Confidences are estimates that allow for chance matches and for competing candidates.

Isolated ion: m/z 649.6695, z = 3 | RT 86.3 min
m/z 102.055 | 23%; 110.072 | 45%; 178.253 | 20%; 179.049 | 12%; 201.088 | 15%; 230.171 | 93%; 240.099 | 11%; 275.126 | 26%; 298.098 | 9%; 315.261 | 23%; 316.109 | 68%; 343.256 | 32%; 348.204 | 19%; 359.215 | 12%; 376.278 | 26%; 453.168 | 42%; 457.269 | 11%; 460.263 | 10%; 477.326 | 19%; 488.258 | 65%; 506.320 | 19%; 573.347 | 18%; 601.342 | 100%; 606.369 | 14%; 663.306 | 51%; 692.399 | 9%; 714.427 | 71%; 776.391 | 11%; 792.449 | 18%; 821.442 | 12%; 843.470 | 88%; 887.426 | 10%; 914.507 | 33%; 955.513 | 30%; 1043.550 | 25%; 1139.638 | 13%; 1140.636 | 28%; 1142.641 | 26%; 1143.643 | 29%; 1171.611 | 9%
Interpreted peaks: 179.049 y1 +C[+57.0215], 316.109 y2 +H, 453.168 y3 +H, 663.306 y5 +PI, 776.391 y6 +L, 359.215 b1 +[+229.1629]-E, 488.258 b2 +E, 601.342 b3 +I, 714.427 b4 +L, 843.470 b5 +E, 914.507 b6 +A, 1043.550 b7 +E, 1171.611 b8 +Q, 298.098 y2-H2O, 887.426 y7-NH3, 460.263 a2, 573.347 a3, 201.088 internal EA, 275.126 internal HH, 348.204 internal PIH, 102.055 E immonium, 110.072 H immonium, 230.171 intact tag
Proposed peptide: [+229.1629]-EEILEAEQLPIHHC[+57.0215] (confidence 0.99)
Modifications: a TMT 6/10/11-plex tag on the N-terminus and carbamidomethylation on C14 | Chemical formula: C82[13C]4H136N21[15N]O27S | Theoretical neutral mass: 1945.9771 Da | Mass error: +4.9 ppm | Intensity explained: 72% | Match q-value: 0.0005 | Source protein: Serine--tRNA ligase (serS, B8FXX3) | Protein positions: 240-253 | Species: Desulfitobacterium hafniense | Measured neutral mass: 1945.987 Da | Residues the ladder does not order: P10-I11

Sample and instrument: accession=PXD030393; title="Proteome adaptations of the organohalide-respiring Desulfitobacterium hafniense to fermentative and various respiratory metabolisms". Organism of origin: Desulfitobacterium hafniense DCB-2. Experimental condition: strain: DCB-2; material: cells; extract: OFF-Gel peptide fraction; fraction: 02. Enzymatic digestion was performed using trypsin. Tandem mass spectra were obtained on Orbitrap Fusion Lumos by means of HCD fragmentation.